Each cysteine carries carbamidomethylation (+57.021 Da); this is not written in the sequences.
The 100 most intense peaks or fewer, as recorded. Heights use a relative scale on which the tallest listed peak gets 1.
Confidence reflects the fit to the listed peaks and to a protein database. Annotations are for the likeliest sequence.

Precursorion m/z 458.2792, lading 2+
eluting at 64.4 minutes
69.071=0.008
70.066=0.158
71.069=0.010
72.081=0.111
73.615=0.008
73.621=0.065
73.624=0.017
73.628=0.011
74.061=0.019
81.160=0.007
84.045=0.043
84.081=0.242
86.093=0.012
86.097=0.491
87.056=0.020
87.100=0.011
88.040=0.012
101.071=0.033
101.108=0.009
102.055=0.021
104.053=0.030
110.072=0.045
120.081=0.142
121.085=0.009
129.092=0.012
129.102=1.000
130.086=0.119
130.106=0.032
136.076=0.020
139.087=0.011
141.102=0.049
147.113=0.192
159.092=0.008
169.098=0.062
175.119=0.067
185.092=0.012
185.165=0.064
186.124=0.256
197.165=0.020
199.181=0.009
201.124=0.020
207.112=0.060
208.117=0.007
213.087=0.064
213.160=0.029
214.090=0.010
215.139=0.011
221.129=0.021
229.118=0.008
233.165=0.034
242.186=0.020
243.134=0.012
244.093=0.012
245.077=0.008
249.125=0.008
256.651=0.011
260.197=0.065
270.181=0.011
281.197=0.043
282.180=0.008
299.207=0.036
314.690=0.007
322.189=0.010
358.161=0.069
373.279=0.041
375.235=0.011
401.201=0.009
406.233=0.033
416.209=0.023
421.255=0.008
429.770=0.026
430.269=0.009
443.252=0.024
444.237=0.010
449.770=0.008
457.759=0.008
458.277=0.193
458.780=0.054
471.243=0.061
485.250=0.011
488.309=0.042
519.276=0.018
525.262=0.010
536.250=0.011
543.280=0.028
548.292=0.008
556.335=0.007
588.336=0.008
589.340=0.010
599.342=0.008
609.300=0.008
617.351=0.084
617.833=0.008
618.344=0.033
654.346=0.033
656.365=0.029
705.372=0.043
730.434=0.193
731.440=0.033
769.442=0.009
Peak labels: 147.11 y1 +K, 260.20 y2 +L, 373.28 y3 +L, 488.31 y4 +D, 617.35 y5 +E, 730.43 y6 +L, 429.77 y7 2+ +K, 186.12 b2 +GK, 299.21 b3 +L, 543.28 b5 +ED, 656.37 b6 +L, 769.44 b7 +L, 129.10 y1-H2O, 130.09 y1-NH3, 242.19 y2-H2O, 599.34 y5-H2O, 421.26 y7-NH3 2+, 169.10 b2-NH3, 281.20 b3-H2O, 282.18 b3-NH3, 525.26 b5-H2O, 449.77 precursor-NH3 2+, 458.28 precursor 2+, 358.16 internal LED, 471.24 internal LEDL, 84.05 immonium E-H2O, 84.08 immonium K-NH3, 86.10 immonium L/I, 88.04 immonium D, 101.11 immonium K, 102.06 immonium E, 87.10 immonium L/I iso1, 130.11 y1-H2O iso1, 430.27 y7 2+ iso1, 458.78 precursor 2+ iso1, 731.44 y6 iso1
Top candidate: GKLEDLLK
Match confidence: 99%
PTMs: none
Calculated mass: 914.5437 Da
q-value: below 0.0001
Protein match: Glycine--tRNA ligase (NEMVEDRAFT_v1g162025, A7RRU7)
Residues: 68-75
Precursor neutral mass: 914.544 Da

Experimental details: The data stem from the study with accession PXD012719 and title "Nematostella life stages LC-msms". The sample is from Nematostella vectensis. Digestion enzyme: trypsin. Setup: Q Exactive, HCD.